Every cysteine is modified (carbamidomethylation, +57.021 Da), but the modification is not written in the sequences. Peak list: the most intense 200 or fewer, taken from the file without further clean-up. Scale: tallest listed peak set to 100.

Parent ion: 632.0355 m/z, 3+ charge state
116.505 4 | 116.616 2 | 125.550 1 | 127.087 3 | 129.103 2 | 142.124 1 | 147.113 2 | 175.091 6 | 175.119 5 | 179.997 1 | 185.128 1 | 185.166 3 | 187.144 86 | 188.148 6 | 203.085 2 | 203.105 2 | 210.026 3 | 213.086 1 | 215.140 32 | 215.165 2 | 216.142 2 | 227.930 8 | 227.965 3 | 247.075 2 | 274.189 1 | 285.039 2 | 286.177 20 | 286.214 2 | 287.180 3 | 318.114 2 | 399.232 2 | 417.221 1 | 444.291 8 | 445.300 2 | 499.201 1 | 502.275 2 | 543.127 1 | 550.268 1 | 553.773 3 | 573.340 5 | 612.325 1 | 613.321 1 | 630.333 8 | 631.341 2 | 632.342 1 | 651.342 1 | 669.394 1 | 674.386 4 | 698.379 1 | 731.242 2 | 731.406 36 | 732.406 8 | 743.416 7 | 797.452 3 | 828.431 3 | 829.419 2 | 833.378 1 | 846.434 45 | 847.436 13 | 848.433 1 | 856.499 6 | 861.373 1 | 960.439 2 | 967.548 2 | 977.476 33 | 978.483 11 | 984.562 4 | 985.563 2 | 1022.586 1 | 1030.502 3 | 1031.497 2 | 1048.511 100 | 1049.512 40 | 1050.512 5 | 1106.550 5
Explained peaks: 175.119 y1 +R, 274.189 y2 +V, 502.275 y4 +NN, 630.333 y5 +Q, 743.416 y6 +L, 856.499 y7 +L, 984.562 y8 +Q, 669.394 b6, 797.452 b7 +Q, 399.232 b7++, 185.166 a2, 631.341 y5 M+1, 632.342 y5 M+2, 985.563 y8 M+1
Putative IDs:
* VIEKAQQIQLLQNNVR	very likely
PTMs: none | Calculated mass: 1893.0796 Da | Bonds covered: 9 of 15 | Precursor neutral mass: 1893.085 Da | Residues the ladder does not order: V1-Q6

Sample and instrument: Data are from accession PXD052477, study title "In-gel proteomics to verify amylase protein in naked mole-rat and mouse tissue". The study covers Mus musculus and Heterocephalus glaber. Sample conditions: extract: in-gel tryptic digest. The proteins had been digested by trypsin. The fragmentation method was HCD, and the measurements were made on Orbitrap Exploris 480.